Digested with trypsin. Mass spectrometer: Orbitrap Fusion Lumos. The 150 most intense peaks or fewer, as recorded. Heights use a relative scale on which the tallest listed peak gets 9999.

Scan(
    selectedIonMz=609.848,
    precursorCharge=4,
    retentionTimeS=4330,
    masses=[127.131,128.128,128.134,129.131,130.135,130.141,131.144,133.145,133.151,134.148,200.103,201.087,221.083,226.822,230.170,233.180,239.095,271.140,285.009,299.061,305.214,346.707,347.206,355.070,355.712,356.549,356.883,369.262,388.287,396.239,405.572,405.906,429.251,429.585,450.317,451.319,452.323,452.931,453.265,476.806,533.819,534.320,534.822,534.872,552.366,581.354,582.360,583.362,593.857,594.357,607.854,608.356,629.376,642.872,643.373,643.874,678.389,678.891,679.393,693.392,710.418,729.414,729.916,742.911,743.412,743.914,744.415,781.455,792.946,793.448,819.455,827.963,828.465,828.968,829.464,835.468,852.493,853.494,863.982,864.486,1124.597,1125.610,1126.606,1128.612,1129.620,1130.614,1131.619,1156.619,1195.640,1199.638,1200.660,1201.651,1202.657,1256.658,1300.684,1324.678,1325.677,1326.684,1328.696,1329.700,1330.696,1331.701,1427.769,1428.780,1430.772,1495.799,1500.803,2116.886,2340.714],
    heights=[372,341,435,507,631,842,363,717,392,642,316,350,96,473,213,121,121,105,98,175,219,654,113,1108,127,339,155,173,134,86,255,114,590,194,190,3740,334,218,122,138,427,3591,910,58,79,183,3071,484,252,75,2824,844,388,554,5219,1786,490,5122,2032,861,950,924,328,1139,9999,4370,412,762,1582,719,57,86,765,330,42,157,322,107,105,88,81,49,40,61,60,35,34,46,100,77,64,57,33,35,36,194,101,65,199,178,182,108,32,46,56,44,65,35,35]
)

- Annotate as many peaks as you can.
  127.131 = reporter; 128.128 = reporter; 128.134 = reporter; 129.131 = reporter; 130.135 = reporter; 130.141 = reporter; 131.144 = reporter; 133.145 = reporter; 133.151 = reporter; 134.148 = reporter; 200.103 = int. AQ; 201.087 = int. AE; 271.140 = int. AAQ; 305.214 = intact tag; 355.712 = y3(2+); 369.262 = b1(2+); 451.319 = y1; 452.323 = y1 13C; 476.806 = b3(2+); 534.320 = b4(2+); 534.822 = b4(2+) 13C; 582.360 = y2; 583.362 = y2 13C; 607.854 = b5(2+); 608.356 = b5(2+) 13C; 643.373 = b6(2+); 643.874 = b6(2+) 13C; 678.891 = b7(2+); 679.393 = b7(2+) 13C; 693.392 = y3-NH3; 710.418 = y3; 743.412 = b8(2+); 743.914 = b8(2+) 13C; 744.415 = b8(2+) 13C2; 781.455 = y4; 792.946 = b9(2+); 793.448 = b9(2+) 13C; 819.455 = b10-H2O(2+); 828.465 = b10(2+); 828.968 = b10(2+) 13C; 829.464 = b10(2+) 13C2; 835.468 = y5-NH3; 852.493 = y5; 853.494 = y5 13C; 863.982 = b11(2+); 864.486 = b11(2+) 13C

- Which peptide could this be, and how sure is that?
  [+304.2071]-K[+304.2071]TNDFAAEVAAQMK[+304.2071]
Posterior probability: 0.99

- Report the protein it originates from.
  Elongation factor Ts (tsf, P61331), residues 293 to 306.

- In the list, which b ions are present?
  b1, b3, b4, b5, b6, b7, b8, b9, b10 and b11.